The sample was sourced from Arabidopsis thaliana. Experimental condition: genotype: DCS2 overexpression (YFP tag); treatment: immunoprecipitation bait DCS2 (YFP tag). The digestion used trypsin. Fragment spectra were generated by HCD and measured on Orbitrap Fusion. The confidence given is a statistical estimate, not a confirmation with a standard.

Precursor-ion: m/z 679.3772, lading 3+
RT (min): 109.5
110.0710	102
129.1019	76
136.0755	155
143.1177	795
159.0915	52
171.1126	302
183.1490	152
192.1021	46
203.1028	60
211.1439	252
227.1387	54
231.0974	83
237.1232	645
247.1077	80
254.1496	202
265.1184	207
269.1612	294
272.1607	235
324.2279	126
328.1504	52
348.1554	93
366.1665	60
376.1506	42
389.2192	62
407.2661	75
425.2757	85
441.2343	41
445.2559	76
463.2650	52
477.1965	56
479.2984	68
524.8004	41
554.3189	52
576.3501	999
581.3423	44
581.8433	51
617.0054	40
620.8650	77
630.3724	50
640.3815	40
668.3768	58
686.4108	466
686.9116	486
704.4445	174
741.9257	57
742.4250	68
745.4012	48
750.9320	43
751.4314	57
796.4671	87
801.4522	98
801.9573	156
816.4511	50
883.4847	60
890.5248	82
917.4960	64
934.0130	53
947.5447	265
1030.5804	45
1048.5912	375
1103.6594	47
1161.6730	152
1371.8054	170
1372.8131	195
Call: GITYTEPLLTGWKPPLHI
Estimated probability: 99%
Precursor error: -2.2 ppm
Protein: DEAD-box ATP-dependent RNA helicase 35 (RH35, Q9LU46)
Position in protein: 100-117
Protein's organism: Arabidopsis thaliana
Neutral mass: 2035.110 Da
Specificity: one end was not made by the enzyme
Assignments:
576.3501	y(5)
143.1177	a(2)
237.1232	int. TY-28
686.9116	y(12)(2+)+i
686.4108	y(12)(2+)
1048.5912	y(9)
171.1126	b(2)
269.1612	y(2)
947.5447	y(8)
211.1439	int. PL
272.1607	b(3)
265.1184	int. TY
254.1496	b(3)-18
1372.8131	y(12)+i
704.4445	y(6)
1371.8054	y(12)
801.9573	y(14)(2+)+i
136.0755	Y immonium
1161.6730	y(10)
183.1490	int. PL-28
324.2279	int. PLL
110.0710	H immonium
801.4522	y(14)(2+)
348.1554	int. TYT-18
425.2757	int. PLLT
231.0974	int. TE
890.5248	y(7)
247.1077	int. TY-18
445.2559	int. PPLH
742.4250	y(13)-17(2+)
479.2984	y(4)
366.1665	int. TYT
203.1028	int. TE-28
668.3768	int. PLLTGW
741.9257	y(13)-18(2+)
751.4314	y(13)(2+)+i
328.1504	int. TEP
159.0915	W immonium
581.8433	y(10)(2+)+i
1030.5804	y(9)-18
581.3423	y(10)(2+)
750.9320	y(13)(2+)
441.2343	int. TEPL
524.8004	y(9)(2+)